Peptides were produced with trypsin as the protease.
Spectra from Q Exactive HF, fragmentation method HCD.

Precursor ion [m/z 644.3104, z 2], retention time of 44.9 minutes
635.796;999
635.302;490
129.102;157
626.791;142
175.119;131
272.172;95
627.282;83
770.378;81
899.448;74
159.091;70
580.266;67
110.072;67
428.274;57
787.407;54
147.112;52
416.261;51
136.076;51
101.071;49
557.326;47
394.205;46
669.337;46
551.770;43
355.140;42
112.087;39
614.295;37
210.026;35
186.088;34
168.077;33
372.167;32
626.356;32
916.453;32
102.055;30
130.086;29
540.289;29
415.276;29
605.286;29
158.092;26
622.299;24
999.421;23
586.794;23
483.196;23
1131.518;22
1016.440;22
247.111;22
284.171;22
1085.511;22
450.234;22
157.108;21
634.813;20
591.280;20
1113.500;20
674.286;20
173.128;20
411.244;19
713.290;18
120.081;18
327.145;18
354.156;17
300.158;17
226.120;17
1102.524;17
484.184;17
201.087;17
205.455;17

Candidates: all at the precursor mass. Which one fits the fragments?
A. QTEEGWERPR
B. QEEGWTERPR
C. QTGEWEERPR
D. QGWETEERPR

Selected: D, QGWETEERPR. Per candidate, the matched b and y ions number 6 for A, 6 for B, 6 for C and 12 for D.

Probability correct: 99%
Matched peaks: 635.796 [parent-NH3^2] | 635.302 [parent-H2O^2] | 175.119 [y1] | 272.172 [y2] | 770.378 [y6-NH3] | 159.091 [immonium W] | 428.274 [y3] | 787.407 [y6] | 101.071 [a1] | 394.205 [y6^2] | 669.337 [y5-NH3] | 551.770 [y8^2] | 355.140 [b3-NH3] | 112.087 [immonium R-NH3] | 186.088 [b2] | 168.077 [b2-H2O] | 372.167 [b3] | 916.453 [y7] | 102.055 [immonium E] | 540.289 [y4-NH3] | 158.092 [a2] | 999.421 [b8-NH3] | 483.196 [b4-H2O] | 1016.440 [b8] | 1085.511 [y8-NH3] | 157.108 [y1-H2O] | 1113.500 [b9] | 411.244 [y3-NH3] | 713.290 [b6-H2O] | 354.156 [b3-H2O] | 1102.524 [y8] | 484.184 [b4-NH3]